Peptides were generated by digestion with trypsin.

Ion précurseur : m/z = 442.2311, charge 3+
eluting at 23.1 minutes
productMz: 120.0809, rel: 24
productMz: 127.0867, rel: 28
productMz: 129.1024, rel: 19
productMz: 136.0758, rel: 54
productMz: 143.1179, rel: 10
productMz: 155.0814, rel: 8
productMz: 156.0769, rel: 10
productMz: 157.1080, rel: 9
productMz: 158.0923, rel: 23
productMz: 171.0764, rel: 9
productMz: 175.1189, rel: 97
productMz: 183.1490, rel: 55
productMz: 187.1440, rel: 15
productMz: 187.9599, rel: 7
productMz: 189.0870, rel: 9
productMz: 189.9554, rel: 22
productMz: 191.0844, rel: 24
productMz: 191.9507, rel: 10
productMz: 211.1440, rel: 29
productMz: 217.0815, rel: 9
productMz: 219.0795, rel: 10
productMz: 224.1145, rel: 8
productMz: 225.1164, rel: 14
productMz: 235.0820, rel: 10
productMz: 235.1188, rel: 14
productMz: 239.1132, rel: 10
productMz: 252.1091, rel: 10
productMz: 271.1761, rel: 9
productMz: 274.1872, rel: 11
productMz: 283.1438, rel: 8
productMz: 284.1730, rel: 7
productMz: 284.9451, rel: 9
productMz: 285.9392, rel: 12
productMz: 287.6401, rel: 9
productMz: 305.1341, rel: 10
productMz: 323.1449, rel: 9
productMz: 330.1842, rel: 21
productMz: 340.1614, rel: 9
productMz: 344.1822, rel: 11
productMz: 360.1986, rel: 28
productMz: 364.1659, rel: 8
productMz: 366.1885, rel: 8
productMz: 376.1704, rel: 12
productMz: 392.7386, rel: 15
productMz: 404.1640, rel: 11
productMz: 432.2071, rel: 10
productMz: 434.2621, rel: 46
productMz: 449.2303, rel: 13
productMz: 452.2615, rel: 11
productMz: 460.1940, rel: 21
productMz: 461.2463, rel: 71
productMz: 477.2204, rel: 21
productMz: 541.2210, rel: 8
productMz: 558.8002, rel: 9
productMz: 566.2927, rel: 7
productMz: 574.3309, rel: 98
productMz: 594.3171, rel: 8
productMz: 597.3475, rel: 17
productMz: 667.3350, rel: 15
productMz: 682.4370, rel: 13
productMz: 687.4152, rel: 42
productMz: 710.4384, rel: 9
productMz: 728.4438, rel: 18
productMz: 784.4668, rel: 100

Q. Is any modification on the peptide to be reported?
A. Yep: oxidation on M1.

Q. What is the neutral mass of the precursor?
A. Neutral mass = 3 × (m/z − 1.00728) = 1323.671 Da.

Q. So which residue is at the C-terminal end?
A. Arginine (R).

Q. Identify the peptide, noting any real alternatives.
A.
- M[+15.9949]AANHPLLTGQR, 0.99

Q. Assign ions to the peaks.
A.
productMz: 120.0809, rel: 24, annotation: unknown
productMz: 127.0867, rel: 28, annotation: unknown
productMz: 129.1024, rel: 19, annotation: unknown
productMz: 136.0758, rel: 54, annotation: unknown
productMz: 143.1179, rel: 10, annotation: unknown
productMz: 155.0814, rel: 8, annotation: b2-CH4SO
productMz: 156.0769, rel: 10, annotation: unknown
productMz: 157.1080, rel: 9, annotation: y1-H2O
productMz: 158.0923, rel: 23, annotation: y1-NH3
productMz: 171.0764, rel: 9, annotation: unknown
productMz: 175.1189, rel: 97, annotation: y1
productMz: 183.1490, rel: 55, annotation: int(PL-CO)
productMz: 187.1440, rel: 15, annotation: unknown
productMz: 187.9599, rel: 7, annotation: unknown
productMz: 189.0870, rel: 9, annotation: unknown
productMz: 189.9554, rel: 22, annotation: unknown
productMz: 191.0844, rel: 24, annotation: a2
productMz: 191.9507, rel: 10, annotation: unknown
productMz: 211.1440, rel: 29, annotation: int(PL)
productMz: 217.0815, rel: 9, annotation: unknown
productMz: 219.0795, rel: 10, annotation: b2
productMz: 224.1145, rel: 8, annotation: int(NH-CO)
productMz: 225.1164, rel: 14, annotation: unknown
productMz: 235.0820, rel: 10, annotation: unknown
productMz: 235.1188, rel: 14, annotation: int(HP)
productMz: 239.1132, rel: 10, annotation: unknown
productMz: 252.1091, rel: 10, annotation: int(NH)
productMz: 271.1761, rel: 9, annotation: unknown
productMz: 274.1872, rel: 11, annotation: unknown
productMz: 283.1438, rel: 8, annotation: unknown
productMz: 284.1730, rel: 7, annotation: unknown
productMz: 284.9451, rel: 9, annotation: unknown
productMz: 285.9392, rel: 12, annotation: unknown
productMz: 287.6401, rel: 9, annotation: unknown
productMz: 305.1341, rel: 10, annotation: unknown
productMz: 323.1449, rel: 9, annotation: int(ANH)
productMz: 330.1842, rel: 21, annotation: unknown
productMz: 340.1614, rel: 9, annotation: b4-CH4SO
productMz: 344.1822, rel: 11, annotation: unknown
productMz: 360.1986, rel: 28, annotation: y3
productMz: 364.1659, rel: 8, annotation: unknown
productMz: 366.1885, rel: 8, annotation: unknown
productMz: 376.1704, rel: 12, annotation: unknown
productMz: 392.7386, rel: 15, annotation: y7^2
productMz: 404.1640, rel: 11, annotation: b4
productMz: 432.2071, rel: 10, annotation: unknown
productMz: 434.2621, rel: 46, annotation: unknown
productMz: 449.2303, rel: 13, annotation: unknown
productMz: 452.2615, rel: 11, annotation: y8-H2O^2
productMz: 460.1940, rel: 21, annotation: unknown
productMz: 461.2463, rel: 71, annotation: y4
productMz: 477.2204, rel: 21, annotation: b5-CH4SO
productMz: 541.2210, rel: 8, annotation: b5
productMz: 558.8002, rel: 9, annotation: unknown
productMz: 566.2927, rel: 7, annotation: unknown
productMz: 574.3309, rel: 98, annotation: y5
productMz: 594.3171, rel: 8, annotation: unknown
productMz: 597.3475, rel: 17, annotation: unknown
productMz: 667.3350, rel: 15, annotation: unknown
productMz: 682.4370, rel: 13, annotation: unknown
productMz: 687.4152, rel: 42, annotation: y6
productMz: 710.4384, rel: 9, annotation: unknown
productMz: 728.4438, rel: 18, annotation: unknown
productMz: 784.4668, rel: 100, annotation: y7

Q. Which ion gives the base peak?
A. The ion y7 accounts for m/z 784.4668: the last 7 residues (PLLTGQR), charge 1+.

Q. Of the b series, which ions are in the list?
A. b2, b4 and b5.

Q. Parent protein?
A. H(+)-transporting two-sector ATPase (PTSG_05568, F2UBK7, Salpingoeca rosetta), residues 214 to 225.